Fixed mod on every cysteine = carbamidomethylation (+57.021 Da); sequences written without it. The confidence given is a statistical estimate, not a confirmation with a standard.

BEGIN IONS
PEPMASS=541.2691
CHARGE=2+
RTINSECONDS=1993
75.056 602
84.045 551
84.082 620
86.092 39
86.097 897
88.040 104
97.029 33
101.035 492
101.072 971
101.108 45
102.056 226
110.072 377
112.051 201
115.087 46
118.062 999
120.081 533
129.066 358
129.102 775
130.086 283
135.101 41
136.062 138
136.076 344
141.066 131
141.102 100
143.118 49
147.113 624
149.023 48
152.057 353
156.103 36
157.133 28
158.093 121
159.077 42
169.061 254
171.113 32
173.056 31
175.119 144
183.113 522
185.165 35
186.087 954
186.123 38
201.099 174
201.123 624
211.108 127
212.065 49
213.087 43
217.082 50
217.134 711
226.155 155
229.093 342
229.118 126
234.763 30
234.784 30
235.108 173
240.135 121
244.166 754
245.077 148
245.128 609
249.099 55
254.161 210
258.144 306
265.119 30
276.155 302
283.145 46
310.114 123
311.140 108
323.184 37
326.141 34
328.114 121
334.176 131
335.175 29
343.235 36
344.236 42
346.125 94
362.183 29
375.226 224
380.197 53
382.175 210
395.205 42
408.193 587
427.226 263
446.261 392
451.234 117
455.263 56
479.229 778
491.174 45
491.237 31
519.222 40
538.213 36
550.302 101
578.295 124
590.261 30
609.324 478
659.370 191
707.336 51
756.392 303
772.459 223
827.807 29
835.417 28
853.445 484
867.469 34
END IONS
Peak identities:
y1 +K	147.113
y2 +E	276.155
y3 +V	375.226
y4 +A	446.261
y5 +Y	609.324
y6 +F	756.392
y7 +P	853.445
y7^2	427.226
b1 +(+43.01)-G	101.035
b2 +Q	229.093
y1-H2O	129.102
y1-NH3	130.086
y2-H2O	258.144
b2-NH3	212.065
a2	201.099
internal YAV	334.176
internal FYA	382.175
internal PFY	408.193
internal PFYA	479.229
internal PFYAV	578.295
internal PFYAVE	707.336
imm E-H2O	84.045
imm K-NH3	84.082
imm Q	101.072
imm K	101.108
imm E	102.056
imm F	120.081
imm Y	136.076
Call: (+43.01)-GQPFYAVEK (high, 99%)
Molecular formula: C50H72N12O15; Cleavages seen: 8 of 8; Protein's organism: Homo sapiens; Neutral mass: 1080.524 Da; Stretches of unproven order: none

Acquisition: Source species: Homo sapiens. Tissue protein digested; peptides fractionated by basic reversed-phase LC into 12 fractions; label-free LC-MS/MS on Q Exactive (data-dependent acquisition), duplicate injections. Conditions of this sample: material: lung tissue; clinical group: adjacent non-tumor lung; method: label-free LC-MS/MS, Q Exactive, basic reversed-phase fractionation; fraction: bRPLC fraction 05. The peptides come from proteins digested with trypsin. Fragmented by HCD.